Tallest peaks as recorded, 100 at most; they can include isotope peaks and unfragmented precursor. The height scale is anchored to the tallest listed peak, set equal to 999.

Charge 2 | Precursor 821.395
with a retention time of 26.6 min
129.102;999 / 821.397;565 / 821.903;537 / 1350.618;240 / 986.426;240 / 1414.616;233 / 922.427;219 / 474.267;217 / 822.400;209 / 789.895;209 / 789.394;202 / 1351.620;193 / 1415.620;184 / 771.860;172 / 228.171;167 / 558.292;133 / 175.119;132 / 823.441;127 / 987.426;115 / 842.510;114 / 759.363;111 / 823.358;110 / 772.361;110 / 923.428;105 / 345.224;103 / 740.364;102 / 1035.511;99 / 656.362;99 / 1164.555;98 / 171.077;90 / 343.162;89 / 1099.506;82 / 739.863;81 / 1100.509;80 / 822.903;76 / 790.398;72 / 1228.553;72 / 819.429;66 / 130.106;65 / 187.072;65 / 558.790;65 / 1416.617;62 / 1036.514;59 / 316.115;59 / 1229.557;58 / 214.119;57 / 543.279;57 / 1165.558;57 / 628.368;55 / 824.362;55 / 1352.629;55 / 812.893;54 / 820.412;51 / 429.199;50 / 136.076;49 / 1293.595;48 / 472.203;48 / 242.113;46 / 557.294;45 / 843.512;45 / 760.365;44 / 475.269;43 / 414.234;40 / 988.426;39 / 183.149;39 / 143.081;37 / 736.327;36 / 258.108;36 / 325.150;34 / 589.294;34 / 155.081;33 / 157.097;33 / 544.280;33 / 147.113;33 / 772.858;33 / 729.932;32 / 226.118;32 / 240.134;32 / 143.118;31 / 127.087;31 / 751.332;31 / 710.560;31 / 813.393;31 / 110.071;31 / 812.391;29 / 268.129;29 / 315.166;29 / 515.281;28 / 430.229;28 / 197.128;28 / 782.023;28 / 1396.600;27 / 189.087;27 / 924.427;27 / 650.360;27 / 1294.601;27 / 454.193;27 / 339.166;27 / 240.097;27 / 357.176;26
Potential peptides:
1. VKGEEIYSM[Oxidation]DEGIR, 99%
Mods: oxidation on M9
Calculated monoisotopic mass: 1640.7716 Da
Source protein: Importin-9 (IPO9, Q96P70)
Residues: 883-896
Precursor neutral mass: 1640.775 Da
Stretches of unproven order: G3-E4, G12-I13
Peak annotations: 821.397 (prec²⁺), 821.903 (prec²⁺ 13C), 1350.618 (y12-CH4SO), 986.426 (y8), 1414.616 (y12), 922.427 (y8-CH4SO), 474.267 (y4), 822.400 (prec²⁺ 13C2), 789.895 (prec-CH4SO²⁺ 13C), 789.394 (prec-CH4SO²⁺), 1351.620 (y12-CH4SO 13C), 1415.620 (y12 13C), 771.860 (y13²⁺), 228.171 (b2), 175.119 (y1), 987.426 (y8 13C), 759.363 (y7-CH4SO), 823.358 (y7), 772.361 (y13²⁺ 13C), 923.428 (y8-CH4SO 13C), 345.224 (y3), 740.364 (y13-CH4SO²⁺ 13C), 1035.511 (y9-CH4SO), 656.362 (b6), 1164.555 (y10-CH4SO), 1099.506 (y9), 739.863 (y13-CH4SO²⁺), 1100.509 (y9 13C), 822.903 (prec²⁺ 13C3), 790.398 (prec-CH4SO²⁺ 13C2), 1228.553 (y10), 819.429 (b7), 1416.617 (y12 13C2), 1036.514 (y9-CH4SO 13C), 316.115 (internal GEE), 1229.557 (y10 13C), 543.279 (b5), 1165.558 (y10-CH4SO 13C), 628.368 (a6), 824.362 (y7 13C), 1352.629 (y12-CH4SO 13C2), 812.893 (prec-H2O²⁺ 13C), 429.199 (internal GEEI), 136.076 (Imm-Y), 1293.595 (y11-CH4SO), 760.365 (y7-CH4SO 13C), 475.269 (y4 13C), 414.234 (b4), 988.426 (y8 13C2), 736.327 (y6), 589.294 (y5), 544.280 (b5 13C), 772.858 (y13²⁺ 13C2), 813.393 (prec-H2O²⁺ 13C2), 812.391 (prec-H2O²⁺), 315.166 (internal KGE), 515.281 (a5), 1396.600 (y12-H2O), 924.427 (y8-CH4SO 13C2), 1294.601 (y11-CH4SO 13C)

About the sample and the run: The specimen is from Homo sapiens. Sample details: strain: SH-SY5Y; material: cells; genotype: tetracycline-inducible TrkA expression, induced; treatment: NGF, unstimulated control (SILAC mix); method: Q Exactive, triple SILAC labelling; extract: whole proteome, fractionated; silac time points: 0, 24, 48 h; fraction: F2. Proteolysis was carried out with trypsin. Acquired with HCD fragmentation.